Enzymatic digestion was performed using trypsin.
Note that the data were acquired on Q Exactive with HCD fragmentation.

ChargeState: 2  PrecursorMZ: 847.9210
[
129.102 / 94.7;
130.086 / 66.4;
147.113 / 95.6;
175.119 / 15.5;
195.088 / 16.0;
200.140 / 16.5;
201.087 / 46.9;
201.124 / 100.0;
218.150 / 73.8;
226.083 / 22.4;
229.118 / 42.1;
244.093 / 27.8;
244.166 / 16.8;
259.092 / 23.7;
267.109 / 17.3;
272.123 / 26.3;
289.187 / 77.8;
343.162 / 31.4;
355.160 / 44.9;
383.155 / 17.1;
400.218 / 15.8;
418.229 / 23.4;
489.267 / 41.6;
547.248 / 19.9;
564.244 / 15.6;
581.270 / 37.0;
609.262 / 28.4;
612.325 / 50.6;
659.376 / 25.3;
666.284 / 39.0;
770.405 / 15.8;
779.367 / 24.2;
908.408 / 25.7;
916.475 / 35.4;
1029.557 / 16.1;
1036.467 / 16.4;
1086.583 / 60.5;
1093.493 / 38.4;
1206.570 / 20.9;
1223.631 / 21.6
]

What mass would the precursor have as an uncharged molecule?
1693.827 Da, the result of (m/z minus 1.00728) times 2.

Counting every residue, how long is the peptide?
16 residues in total.

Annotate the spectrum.
y1 +K	147.113
y2 +A	218.150
y3 +A	289.187
y4 +E	418.229
y5 +A	489.267
y7 +GL	659.376
y9 +EQ	916.475
y10 +I	1029.557
y11 +G	1086.583
y12 +H	1223.631
y12²⁺	612.325
b2 +DI	229.118
b3 +N	343.162
b5 +EH	609.262
b6 +G	666.284
b7 +I	779.367
b8 +E	908.408
b9 +Q	1036.467
b10 +G	1093.493
b10²⁺	547.248
b11 +L	1206.570
y1-H2O	129.102
y1-NH3	130.086
y2-H2O	200.140
y4-H2O	400.218
y8-NH3	770.405
a2	201.124
a5	581.270
internal HG	195.088
internal AE	201.087
internal NE-H2O	226.083
internal NE	244.093
internal EH	267.109
internal AEA	272.123

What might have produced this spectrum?
DINEHGIEQGLAEAAK [confident]

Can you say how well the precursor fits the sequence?
Error +0.2 ppm vs. calculated m/z 847.9208.

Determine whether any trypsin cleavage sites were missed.
None were missed.

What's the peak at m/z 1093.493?
Identity of m/z 1093.493: b10 - the first 10 residues (DINEHGIEQG), charge 1+.